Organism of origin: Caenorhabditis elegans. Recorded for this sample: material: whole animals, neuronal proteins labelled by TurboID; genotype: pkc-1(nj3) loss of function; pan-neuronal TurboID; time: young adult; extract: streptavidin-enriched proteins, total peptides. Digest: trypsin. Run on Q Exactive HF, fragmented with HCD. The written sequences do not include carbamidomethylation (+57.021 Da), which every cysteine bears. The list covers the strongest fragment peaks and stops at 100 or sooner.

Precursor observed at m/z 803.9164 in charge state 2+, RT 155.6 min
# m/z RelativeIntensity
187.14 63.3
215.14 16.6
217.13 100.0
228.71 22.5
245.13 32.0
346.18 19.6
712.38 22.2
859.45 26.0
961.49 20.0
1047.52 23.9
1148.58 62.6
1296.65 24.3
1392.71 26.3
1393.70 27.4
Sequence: TIPFTSTFAAFFTR, probability 90%
Modifications: none | Monoisotopic mass: 1605.8191 Da | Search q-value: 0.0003 | Protein: transketolase (tkt-1, O17759) | Organism: Caenorhabditis elegans | Neutral mass: 1605.818 Da
What each peak is:
a2 187.14
b2 215.14
PF-CO internal 217.13
PF internal 245.13
PFT internal 346.18
y6 712.38
y7 859.45
y9 1047.52
y10 1148.58
y12 1392.71